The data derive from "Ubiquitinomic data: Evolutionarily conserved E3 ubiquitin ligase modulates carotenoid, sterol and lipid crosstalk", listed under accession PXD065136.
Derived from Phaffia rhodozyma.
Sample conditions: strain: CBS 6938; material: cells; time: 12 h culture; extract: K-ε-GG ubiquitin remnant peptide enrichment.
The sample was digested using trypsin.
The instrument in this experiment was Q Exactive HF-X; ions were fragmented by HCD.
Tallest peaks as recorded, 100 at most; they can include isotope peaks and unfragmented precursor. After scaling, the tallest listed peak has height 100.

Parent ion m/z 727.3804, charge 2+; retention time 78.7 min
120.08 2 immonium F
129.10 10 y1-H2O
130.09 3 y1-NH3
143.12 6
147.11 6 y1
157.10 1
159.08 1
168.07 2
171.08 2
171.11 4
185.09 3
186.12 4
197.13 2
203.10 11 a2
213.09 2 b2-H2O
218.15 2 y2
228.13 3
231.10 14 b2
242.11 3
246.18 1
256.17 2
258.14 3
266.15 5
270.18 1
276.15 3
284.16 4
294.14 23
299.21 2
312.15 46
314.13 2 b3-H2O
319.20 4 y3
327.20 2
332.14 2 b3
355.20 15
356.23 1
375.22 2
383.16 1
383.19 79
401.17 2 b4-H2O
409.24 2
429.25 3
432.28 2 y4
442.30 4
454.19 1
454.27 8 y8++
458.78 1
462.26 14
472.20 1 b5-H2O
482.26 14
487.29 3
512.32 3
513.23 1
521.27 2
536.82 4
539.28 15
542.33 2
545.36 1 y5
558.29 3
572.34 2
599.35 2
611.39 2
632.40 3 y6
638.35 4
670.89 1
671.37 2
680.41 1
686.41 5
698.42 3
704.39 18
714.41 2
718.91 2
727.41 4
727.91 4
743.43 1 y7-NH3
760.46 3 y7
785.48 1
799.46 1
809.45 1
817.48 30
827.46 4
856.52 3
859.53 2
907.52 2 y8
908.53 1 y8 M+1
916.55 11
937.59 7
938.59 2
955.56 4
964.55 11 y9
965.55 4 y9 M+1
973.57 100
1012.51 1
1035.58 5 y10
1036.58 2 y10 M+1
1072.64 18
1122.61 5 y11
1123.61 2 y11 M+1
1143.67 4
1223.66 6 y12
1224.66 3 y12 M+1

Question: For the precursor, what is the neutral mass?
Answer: First m/z − 1.00728, then × 2: 1452.746 Da.

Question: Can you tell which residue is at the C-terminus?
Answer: The residue is lysine (K).

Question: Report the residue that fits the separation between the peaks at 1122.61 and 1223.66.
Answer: The two peaks differ by 101.05; this matches threonine (T), residue mass 101.05.

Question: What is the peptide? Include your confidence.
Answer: TETSAGFQSLLTAK
Confidence in the match: confident
Alternative assignments: none

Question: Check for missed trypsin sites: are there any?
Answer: The peptide contains none.

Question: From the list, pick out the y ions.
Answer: y1, y2, y3, y4, y5, y6, y7, y8, y9, y10, y11 and y12.

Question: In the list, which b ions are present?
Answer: b2 and b3.

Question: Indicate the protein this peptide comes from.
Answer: Uncharacterized conserved protein (A0A0F7STM5), residues 895 to 908.